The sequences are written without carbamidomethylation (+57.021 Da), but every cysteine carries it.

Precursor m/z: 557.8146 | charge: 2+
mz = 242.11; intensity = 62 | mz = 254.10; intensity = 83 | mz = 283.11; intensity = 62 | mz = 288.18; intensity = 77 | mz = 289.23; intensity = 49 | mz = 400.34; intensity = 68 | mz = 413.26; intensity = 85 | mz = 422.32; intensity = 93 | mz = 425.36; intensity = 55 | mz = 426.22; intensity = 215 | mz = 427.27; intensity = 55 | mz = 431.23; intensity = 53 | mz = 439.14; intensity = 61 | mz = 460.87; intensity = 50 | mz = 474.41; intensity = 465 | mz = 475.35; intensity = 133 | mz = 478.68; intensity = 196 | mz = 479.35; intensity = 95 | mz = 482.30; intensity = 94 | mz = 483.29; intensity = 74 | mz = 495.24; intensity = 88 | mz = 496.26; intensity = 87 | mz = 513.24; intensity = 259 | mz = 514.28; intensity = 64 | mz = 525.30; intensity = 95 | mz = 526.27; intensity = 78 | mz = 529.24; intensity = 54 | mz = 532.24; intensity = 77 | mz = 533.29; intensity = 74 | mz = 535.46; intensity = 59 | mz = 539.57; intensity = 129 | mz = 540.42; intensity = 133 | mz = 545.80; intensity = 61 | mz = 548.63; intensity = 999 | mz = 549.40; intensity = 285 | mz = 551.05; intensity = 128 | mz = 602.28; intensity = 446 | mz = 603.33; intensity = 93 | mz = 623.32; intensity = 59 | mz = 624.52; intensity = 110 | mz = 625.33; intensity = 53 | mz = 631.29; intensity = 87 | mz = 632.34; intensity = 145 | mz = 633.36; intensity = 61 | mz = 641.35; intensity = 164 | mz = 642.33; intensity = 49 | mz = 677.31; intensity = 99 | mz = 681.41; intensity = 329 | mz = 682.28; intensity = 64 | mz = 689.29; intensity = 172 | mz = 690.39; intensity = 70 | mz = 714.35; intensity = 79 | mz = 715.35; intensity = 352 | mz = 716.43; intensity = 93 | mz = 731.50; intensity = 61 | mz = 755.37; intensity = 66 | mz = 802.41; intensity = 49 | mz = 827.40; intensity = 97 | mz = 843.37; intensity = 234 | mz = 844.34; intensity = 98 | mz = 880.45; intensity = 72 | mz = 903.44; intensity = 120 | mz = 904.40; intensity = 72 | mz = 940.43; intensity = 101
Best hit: GTIQIQGEIR
Confidence: secure
Modified residues: none | Elemental formula: C47H83N15O16 | Precursor mass error: +0.4 ppm | Matched intensity: 57% | Cleavages seen: 8 of 9 | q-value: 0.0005 | Precursor neutral mass: 1113.615 Da
What each peak is: {"254.10": "b3-H2O+", "288.18": "y2+", "422.32": "y7++", "474.41": "y4+", "475.35": "y4+ isotope", "478.68": "y8++", "495.24": "b5-H2O+", "513.24": "b5+", "514.28": "b5+ isotope", "529.24": "y9++", "548.63": "parent-H2O++", "602.28": "y5+", "603.33": "y5+ isotope", "623.32": "b6-H2O+", "641.35": "b6+", "642.33": "b6+ isotope", "681.41": "b7-NH3+", "682.28": "b7-NH3+ isotope", "715.35": "y6+", "716.43": "y6+ isotope", "827.40": "b8+", "843.37": "y7+", "844.34": "y7+ isotope", "940.43": "b9+"}

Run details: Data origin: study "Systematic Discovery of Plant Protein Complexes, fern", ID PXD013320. Sample organism: Ceratopteris richardii. Sample details: run type: fraction series; material: frond extract; extract: native extract, size exclusion chromatography. For digestion, trypsin was used. Instrument for these spectra: Orbitrap Fusion. Low-resolution MS/MS; allow 0.5 m/z on fragment masses.